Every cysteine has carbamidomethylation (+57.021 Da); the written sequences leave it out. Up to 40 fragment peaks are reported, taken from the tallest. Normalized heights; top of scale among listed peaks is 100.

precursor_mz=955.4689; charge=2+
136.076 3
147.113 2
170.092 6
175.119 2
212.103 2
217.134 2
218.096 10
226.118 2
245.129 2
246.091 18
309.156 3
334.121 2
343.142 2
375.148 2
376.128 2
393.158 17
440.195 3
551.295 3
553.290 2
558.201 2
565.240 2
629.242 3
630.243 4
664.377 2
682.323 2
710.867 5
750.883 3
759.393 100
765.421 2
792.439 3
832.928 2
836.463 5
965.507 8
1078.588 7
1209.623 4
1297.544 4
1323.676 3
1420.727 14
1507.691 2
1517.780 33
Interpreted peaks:
y1	175.119
y4	551.295
y5	664.377
y6	765.421
y7	836.463
y8	965.507
y9	1078.588
y10	1209.623
y11	1323.676
y12	1420.727
y12(2+)	710.867
y13	1517.780
y13(2+)	759.393
y14(2+)	832.928
b2	246.091
b3	393.158
y13-NH3(2+)	750.883
b3-H2O	375.148
a2	218.096
internal-PN	212.103
internal-FP-CO	217.134
internal-FP	245.129
internal-PPN	309.156
internal-PNM	343.142
internal-PPNM	440.195
internal-PPNMIE	682.323
Possible sequences:
#1 NMFPPNMIEATIFQTR, near certain, 99%
Mods: none
Cleavages seen: 12 of 15
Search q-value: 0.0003
Source protein: Amino acid transporter (PSYICH_LOCUS15318, A0A9P0DFJ9)
Location: 161-176
Species: Psylliodes chrysocephalus
Precursor neutral mass: 1908.923 Da

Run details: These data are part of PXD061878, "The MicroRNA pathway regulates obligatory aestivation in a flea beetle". Material from Psylliodes chrysocephalus was analysed. Sample details: material: whole body, adult females (pool of 4). The protein sample was treated with trypsin for digestion. Spectra from Q Exactive, fragmentation method HCD.